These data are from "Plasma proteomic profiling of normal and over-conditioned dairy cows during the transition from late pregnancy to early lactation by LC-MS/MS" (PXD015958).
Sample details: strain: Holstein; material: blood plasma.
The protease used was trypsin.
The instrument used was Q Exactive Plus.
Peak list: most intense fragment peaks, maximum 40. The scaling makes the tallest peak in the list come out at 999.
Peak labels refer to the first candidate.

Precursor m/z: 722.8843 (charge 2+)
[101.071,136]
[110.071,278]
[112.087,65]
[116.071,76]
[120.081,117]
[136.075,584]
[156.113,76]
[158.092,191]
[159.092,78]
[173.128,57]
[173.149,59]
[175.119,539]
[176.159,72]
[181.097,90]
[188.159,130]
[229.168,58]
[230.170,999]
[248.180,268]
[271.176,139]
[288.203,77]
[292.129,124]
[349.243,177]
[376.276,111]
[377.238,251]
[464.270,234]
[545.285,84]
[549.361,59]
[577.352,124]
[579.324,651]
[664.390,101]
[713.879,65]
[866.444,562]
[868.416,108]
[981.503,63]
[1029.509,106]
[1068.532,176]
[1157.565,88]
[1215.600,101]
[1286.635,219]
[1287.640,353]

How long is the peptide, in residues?
10 amino acid residues.

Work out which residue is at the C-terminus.
R, arginine.

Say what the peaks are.
y1 = 175.119; y2 = 288.203; y4 = 579.324; y7 = 868.416; y8 = 981.503; y9 = 1068.532; b1 = 377.238; b2 = 464.270; b3 = 577.352; b4 = 664.390; b6 = 866.444; b7 = 1029.509; b8 = 1157.565; y1-NH3 = 158.092; y2-NH3 = 271.176; a1 = 349.243; a3 = 549.361; prec-H2O++ = 713.879; int(YQ) = 292.129; imm. Q = 101.071; imm. R-NH3 = 112.087; imm. F = 120.081; imm. Y = 136.075; tag ion = 230.170

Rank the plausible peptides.
[+229.1629]-FSISSDYQLR (confidence 99%)